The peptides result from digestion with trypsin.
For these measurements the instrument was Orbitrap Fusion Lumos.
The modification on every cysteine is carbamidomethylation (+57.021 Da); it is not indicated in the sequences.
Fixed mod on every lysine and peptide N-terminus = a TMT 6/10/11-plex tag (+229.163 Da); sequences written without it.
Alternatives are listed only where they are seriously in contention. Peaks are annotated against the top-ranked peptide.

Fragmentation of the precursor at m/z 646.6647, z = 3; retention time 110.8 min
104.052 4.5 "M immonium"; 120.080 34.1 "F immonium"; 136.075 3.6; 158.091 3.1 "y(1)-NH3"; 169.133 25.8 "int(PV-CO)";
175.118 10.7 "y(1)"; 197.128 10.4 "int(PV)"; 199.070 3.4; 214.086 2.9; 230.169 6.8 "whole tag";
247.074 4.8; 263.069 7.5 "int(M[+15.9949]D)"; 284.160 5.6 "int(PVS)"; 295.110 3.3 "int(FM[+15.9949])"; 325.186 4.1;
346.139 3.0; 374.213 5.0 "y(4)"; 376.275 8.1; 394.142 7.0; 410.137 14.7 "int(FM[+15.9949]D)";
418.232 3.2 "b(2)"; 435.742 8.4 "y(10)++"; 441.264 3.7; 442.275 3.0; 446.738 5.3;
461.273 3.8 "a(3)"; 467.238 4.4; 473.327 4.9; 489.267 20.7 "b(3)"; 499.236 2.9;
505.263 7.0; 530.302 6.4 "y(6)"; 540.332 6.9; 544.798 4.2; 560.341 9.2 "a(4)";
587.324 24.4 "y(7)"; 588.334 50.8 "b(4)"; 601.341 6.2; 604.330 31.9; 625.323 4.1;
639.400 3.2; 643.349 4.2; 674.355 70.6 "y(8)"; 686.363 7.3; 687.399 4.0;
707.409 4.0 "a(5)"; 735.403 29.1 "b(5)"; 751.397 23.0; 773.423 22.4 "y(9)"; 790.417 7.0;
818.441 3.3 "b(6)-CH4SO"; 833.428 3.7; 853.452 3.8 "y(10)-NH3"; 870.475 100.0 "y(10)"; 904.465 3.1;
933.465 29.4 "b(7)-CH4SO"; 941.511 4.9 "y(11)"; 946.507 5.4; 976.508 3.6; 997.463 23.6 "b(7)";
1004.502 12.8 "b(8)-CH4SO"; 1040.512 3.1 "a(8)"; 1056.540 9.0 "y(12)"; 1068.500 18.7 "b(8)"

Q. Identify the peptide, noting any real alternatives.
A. {"MGAVFM[+15.9949]DAPVSGGVGAAR": 0.95}

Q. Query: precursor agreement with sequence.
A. The error is +1.1 ppm, given a calculated m/z of 646.6640.

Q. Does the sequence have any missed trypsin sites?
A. None present.

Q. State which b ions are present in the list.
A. b2, b3, b4, b5, b7 and b8.

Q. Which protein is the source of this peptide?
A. 3-hydroxyisobutyrate dehydrogenase (HIBADH, A0ABI7XB76), residues 150 to 167.